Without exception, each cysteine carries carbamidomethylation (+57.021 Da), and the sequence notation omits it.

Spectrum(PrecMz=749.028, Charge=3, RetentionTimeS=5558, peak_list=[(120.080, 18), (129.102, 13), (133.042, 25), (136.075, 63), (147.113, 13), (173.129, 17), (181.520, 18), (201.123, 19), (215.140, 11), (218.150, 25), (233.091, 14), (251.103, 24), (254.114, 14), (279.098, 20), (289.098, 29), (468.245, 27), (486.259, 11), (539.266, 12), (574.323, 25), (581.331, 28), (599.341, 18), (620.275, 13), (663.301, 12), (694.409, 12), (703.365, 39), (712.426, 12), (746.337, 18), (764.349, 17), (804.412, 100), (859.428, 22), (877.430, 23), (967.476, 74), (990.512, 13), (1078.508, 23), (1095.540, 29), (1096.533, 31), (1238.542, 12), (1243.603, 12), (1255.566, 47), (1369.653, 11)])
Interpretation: YDPSSLTLLCQYTEEQVAK 0.99
Monoisotopic mass: 2244.0620 Da; Explained intensity: 77%; Cleavages seen: 12 of 18; Source protein: Eukaryotic translation initiation factor 3 subunit K (TGME49_262040, A0A125YTI0); Organism: Toxoplasma gondii; Measured neutral mass: 2244.062 Da; Order taken from the database: Y1-D2, P3-L6, E15-V17
Labelled peaks:
804.412,y7
967.476,y8
136.075,immonium Y
1255.566,y10
703.365,y6
289.098,int. CQ
1095.540,y9
133.042,immonium C(cam)
218.150,y2
574.323,y5
251.103,a2
1078.508,y9-NH3
877.430,b8
859.428,b8-H2O
279.098,b2
201.123,y2-NH3
746.337,b7-H2O
599.341,int. PSSLTL
764.349,b7
990.512,b9
147.113,y1
129.102,y1-H2O
539.266,y9-H2O 2+
663.301,b6
1238.542,y10-NH3
486.259,int. PSSLT
215.140,int. LT

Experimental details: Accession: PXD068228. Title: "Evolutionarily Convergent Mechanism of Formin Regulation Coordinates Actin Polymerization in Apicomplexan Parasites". Material from Toxoplasma gondii ME49 was analysed. Experimental condition: strain: ME49; extract: in-gel tryptic digest. The protease here was trypsin. These spectra were measured on Orbitrap Eclipse.